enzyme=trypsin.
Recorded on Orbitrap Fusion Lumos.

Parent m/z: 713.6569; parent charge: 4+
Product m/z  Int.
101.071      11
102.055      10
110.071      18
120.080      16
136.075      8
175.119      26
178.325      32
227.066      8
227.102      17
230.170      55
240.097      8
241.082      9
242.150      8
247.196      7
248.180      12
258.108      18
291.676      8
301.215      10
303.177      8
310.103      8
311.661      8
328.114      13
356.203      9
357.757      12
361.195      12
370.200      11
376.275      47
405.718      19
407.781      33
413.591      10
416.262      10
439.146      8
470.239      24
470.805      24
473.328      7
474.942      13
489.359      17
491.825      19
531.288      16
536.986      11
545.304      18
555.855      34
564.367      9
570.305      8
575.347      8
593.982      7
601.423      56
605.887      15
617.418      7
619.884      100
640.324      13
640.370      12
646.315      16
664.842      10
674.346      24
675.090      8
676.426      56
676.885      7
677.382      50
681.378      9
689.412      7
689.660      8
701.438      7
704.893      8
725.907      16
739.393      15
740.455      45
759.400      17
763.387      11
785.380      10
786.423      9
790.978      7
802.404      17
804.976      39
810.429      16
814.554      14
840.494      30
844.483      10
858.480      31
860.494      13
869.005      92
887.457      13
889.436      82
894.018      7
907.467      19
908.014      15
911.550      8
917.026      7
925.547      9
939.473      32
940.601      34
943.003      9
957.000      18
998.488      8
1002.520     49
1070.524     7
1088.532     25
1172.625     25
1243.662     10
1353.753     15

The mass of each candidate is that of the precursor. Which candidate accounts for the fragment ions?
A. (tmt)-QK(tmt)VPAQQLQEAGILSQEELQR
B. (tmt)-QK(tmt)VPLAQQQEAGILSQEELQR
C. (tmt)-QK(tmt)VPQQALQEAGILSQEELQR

(A)

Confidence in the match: near certain
Interpreted peaks:
m/z 101.071: Imm-Q
m/z 102.055: Imm-E
m/z 175.119: y1
m/z 230.170: cleaved tag
m/z 240.097: internal QE-H2O
m/z 242.150: internal QL
m/z 258.108: internal QE
m/z 303.177: y2
m/z 407.781: b3^2
m/z 416.262: y3
m/z 491.825: b5^2
m/z 545.304: y4
m/z 555.855: b6^2
m/z 619.884: b7^2
m/z 674.346: y5
m/z 676.426: b8^2
m/z 740.455: b9^2
m/z 785.380: y6-NH3
m/z 802.404: y6
m/z 804.976: b10^2
m/z 814.554: b3
m/z 840.494: b11^2
m/z 860.494: b12-NH3^2
m/z 869.005: b12^2
m/z 889.436: y7
m/z 917.026: b13-NH3^2
m/z 925.547: b13^2
m/z 1002.520: y8
m/z 1172.625: y10
m/z 1243.662: y11